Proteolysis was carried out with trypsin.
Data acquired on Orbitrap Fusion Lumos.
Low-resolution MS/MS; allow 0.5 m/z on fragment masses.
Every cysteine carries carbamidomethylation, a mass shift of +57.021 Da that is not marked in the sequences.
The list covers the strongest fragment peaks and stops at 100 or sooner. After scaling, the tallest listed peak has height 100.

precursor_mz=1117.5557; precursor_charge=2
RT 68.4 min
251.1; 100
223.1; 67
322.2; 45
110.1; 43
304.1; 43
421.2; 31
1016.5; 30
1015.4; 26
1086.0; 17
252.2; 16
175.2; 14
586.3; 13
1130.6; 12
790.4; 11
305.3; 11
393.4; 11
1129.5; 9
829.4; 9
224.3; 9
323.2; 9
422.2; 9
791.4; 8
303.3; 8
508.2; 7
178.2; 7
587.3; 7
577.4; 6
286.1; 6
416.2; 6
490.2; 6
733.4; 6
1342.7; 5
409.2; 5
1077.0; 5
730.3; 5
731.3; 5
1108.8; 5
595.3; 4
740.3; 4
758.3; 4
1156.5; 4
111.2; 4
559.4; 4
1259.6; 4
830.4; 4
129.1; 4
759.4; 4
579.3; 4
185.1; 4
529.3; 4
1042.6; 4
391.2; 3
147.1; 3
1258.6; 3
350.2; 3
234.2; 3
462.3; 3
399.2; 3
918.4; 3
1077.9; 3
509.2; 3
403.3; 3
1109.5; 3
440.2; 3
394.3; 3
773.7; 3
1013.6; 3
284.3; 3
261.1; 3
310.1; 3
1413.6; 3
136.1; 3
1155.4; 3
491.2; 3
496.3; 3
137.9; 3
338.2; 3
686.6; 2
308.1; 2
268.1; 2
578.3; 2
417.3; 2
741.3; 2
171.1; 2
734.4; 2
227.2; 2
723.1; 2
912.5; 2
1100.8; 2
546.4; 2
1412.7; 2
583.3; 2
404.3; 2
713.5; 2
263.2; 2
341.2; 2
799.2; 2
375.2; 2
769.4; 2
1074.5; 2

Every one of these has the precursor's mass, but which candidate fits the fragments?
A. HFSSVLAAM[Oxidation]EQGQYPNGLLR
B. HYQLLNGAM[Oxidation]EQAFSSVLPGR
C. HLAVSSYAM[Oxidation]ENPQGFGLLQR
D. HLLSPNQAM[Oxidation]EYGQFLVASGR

It is C, HLAVSSYAM[Oxidation]ENPQGFGLLQR. Matched b and y ions per candidate: 1 for A, 6 for B, 19 for C and 4 for D.

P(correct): 99%
Identified fragments:
136.1: imm Y
175.2: y1
223.1: a2
251.1: b2
286.1: y2-NH3
304.1: b3-H2O
322.2: b3
393.4: a4
399.2: y3-NH3
403.3: b4-H2O
416.2: y3
421.2: b4
422.2: b4 13C
490.2: b5-H2O
508.2: b5
509.2: b5 13C
529.3: y4
577.4: b6-H2O
586.3: y5
595.3: b6
730.3: a7
733.4: y6
734.4: y6 13C
740.3: b7-H2O
741.3: b7-H2O 13C
758.3: b7
790.4: y7
829.4: b8
830.4: b8 13C
918.4: y8
1015.4: y9
1129.5: y10
1258.6: y11